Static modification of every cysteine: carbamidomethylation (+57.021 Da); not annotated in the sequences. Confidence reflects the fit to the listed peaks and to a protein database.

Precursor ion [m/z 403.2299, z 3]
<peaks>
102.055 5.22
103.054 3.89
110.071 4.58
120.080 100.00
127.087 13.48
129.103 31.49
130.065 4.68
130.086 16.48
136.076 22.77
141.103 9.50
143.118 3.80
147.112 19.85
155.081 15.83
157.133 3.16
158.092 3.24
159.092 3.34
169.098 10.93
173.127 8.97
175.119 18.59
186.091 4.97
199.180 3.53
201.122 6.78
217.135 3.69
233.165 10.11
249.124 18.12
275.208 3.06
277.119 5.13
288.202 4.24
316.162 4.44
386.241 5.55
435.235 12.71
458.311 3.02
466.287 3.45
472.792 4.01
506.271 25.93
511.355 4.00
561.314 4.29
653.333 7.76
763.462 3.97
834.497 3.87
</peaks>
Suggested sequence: FEPAFVELKK (secure)
Modified residues: none
Elemental formula: C59H90N12O15
Mass error: +2.5 ppm
Backbone bonds with an ion: 5 of 9
Precursor neutral mass: 1206.668 Da
Ion assignments: 147.112 y1 +K | 275.208 y2 +K | 763.462 y6 | 834.497 y7 +A | 466.287 y8^2 +P | 277.119 b2 +FE | 129.103 y1-18 | 130.086 y1-17 | 249.124 a2 | 316.162 internal PAF | 102.055 immonium E | 120.080 immonium F

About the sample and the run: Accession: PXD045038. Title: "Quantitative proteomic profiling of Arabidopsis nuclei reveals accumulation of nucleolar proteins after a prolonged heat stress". The sample derives from Arabidopsis thaliana. Recorded for this sample: strain: Col-0; material: seedling nuclei; time: 15-day-old seedlings; medium: MS medium with 1% sucrose; extract: nuclear protein extract. For digestion, trypsin was used. The instrument in this experiment was Q Exactive Plus.